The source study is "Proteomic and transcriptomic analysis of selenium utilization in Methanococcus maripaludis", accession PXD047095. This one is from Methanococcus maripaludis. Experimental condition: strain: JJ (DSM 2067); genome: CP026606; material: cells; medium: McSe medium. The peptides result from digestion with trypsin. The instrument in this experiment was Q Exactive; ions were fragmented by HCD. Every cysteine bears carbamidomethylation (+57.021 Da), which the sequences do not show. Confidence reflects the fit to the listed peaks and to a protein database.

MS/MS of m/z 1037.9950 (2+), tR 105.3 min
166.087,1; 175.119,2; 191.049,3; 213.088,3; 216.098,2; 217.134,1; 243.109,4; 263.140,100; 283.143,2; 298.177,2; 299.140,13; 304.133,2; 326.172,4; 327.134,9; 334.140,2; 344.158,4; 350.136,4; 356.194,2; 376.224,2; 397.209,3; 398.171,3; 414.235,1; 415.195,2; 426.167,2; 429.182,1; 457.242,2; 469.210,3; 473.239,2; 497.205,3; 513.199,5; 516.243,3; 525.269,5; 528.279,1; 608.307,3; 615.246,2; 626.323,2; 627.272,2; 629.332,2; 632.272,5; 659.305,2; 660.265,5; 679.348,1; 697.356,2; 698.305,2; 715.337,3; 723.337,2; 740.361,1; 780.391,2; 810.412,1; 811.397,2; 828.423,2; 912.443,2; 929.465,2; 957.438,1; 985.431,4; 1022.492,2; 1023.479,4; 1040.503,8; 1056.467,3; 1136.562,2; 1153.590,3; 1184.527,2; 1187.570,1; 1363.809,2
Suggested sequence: YYADFPDIAQTATNQIPF (0.99)
Mods: none; Elemental formula: C97H135N21O30; Theoretical neutral mass: 2073.9684 Da; Precursor mass error: +3.4 ppm; Bonds covered: 10 of 17; Observed mass: 2073.975 Da; Termini: one end was not made by the enzyme
Identified fragments:
166.087	y1
213.088	int(PD)
216.098	int(TN)
243.109	int(NQ)
263.140	y2
299.140	a2
326.172	int(PDI)
327.134	b2
334.140	int(ADF)
344.158	int(TNQ)
350.136	int(YAD)
356.194	int(NQI)
376.224	y3
397.209	int(PDIA)
398.171	b3
414.235	int(IAQT)
415.195	int(ATNQ)
457.242	int(TNQI)
473.239	int(FPDI)
497.205	int(YADF)
513.199	b4
525.269	int(PDIAQ)
632.272	a5
660.265	b5
957.438	a8
985.431	b8
1056.467	b9
1184.527	b10